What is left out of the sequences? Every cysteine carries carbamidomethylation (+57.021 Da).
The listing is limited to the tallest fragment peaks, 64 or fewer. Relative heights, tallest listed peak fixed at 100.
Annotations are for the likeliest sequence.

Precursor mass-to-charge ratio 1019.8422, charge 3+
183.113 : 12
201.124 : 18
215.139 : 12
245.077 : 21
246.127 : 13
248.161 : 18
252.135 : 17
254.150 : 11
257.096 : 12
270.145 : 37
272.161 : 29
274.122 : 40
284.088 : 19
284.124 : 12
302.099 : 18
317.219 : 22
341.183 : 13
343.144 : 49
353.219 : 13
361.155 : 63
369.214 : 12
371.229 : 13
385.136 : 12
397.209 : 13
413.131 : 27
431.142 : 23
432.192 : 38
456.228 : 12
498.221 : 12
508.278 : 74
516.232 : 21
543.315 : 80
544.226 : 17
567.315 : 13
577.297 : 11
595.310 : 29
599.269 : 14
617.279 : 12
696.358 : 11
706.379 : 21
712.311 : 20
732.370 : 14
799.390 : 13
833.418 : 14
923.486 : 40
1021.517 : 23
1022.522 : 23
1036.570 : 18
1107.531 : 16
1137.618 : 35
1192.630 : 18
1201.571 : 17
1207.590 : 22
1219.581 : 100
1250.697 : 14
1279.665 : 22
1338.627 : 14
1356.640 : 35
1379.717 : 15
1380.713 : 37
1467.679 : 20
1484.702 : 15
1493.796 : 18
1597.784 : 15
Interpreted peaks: 248.161 (y2) | 508.278 (y4) | 595.310 (y5) | 732.370 (y6) | 833.418 (y7) | 1219.581 (y11) | 1356.640 (y12) | 1484.702 (y13) | 1597.784 (y14) | 799.390 (y14++) | 1107.531 (y20++) | 1207.590 (y22++) | 274.122 (b2) | 361.155 (b3) | 577.297 (y5-H2O) | 1201.571 (y11-H2O) | 1338.627 (y12-H2O) | 1467.679 (y13-NH3) | 343.144 (b3-H2O) | 456.228 (b4-H2O) | 246.127 (a2) | 183.113 (int. SL-H2O) | 201.124 (int. SL) | 215.139 (int. TL) | 254.150 (int. SLA-H2O) | 272.161 (int. SLA) | 371.229 (int. SLAV) | 432.192 (int. CSLA)
ID: LCSLAVSLGDTETLIQHPASMTHSPYTK
Chance of being right: 0.99
Theoretical neutral mass: 3056.4947 Da
Mass error: +3.3 ppm
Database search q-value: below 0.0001
Observed mass: 3056.505 Da
Residues the ladder does not order: L1-C2, L4-V6, S7-L8, G9-L14, P18-M21, P25-Y26, T27-K28

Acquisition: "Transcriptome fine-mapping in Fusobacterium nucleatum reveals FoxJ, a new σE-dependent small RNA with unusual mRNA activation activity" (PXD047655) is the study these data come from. Source species: Fusobacterium nucleatum subsp. nucleatum ATCC 23726. Experimental condition: strain: ATCC 23726; material: cells; genome: NZ_CP028109.1. Digestion: trypsin. Precursors were fragmented using HCD; instrument: Orbitrap Fusion.